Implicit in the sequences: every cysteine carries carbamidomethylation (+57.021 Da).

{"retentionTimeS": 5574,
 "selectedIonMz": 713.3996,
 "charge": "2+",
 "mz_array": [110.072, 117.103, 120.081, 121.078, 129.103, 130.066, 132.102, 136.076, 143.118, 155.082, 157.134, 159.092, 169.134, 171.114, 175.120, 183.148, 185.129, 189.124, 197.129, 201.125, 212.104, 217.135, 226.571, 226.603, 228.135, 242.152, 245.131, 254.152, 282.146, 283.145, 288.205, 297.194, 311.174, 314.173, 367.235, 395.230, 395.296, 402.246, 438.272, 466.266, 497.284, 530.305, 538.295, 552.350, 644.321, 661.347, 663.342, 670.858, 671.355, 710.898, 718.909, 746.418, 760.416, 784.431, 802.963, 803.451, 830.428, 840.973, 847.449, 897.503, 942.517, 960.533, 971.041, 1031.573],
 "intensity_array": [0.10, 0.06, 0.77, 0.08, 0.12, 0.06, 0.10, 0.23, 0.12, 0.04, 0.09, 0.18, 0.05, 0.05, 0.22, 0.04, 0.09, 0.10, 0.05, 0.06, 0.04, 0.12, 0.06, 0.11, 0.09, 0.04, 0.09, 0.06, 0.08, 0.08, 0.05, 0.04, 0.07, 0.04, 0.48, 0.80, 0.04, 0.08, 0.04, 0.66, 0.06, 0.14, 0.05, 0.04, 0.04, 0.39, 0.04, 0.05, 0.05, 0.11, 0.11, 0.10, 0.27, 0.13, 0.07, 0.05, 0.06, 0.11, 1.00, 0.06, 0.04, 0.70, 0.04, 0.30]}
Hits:
1. [Gln->pyro-Glu]-QGLLALSVMQNLR (99%)
Molecular formula: C62H108N18O18S | Monoisotopic mass: 1424.7810 Da | Share of listed intensity explained: 61% | Precursor neutral mass: 1424.785 Da
What each peak is: y1 = 175.120, y2 = 288.205, y3 = 402.246, y4 = 530.305, y5 = 661.347, y6 = 760.416, y7 = 847.449, y8 = 960.533, y9 = 1031.573, b3 = 282.146, b4 = 395.230, b5 = 466.266, y5-17 = 644.321, y7-17 = 830.428, y8-18 = 942.517, a3 = 254.152, a4 = 367.235, a5 = 438.272, int(GL-28) = 143.118, int(LA-28) = 157.134, int(GL) = 171.114, int(LA) = 185.129, int(LS) = 201.125, int(NL) = 228.135

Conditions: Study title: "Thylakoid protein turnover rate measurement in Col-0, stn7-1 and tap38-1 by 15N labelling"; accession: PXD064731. Sample species: Arabidopsis thaliana. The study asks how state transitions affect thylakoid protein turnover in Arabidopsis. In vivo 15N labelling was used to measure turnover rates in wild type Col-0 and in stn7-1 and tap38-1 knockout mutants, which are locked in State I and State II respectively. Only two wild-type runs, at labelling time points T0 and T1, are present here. Experimental condition: strain: Col-0; genotype: wild type; treatment: 15N metabolic labelling. Enzyme used for proteolysis: trypsin. MS/MS on Orbitrap Exploris 240, fragmentation by HCD.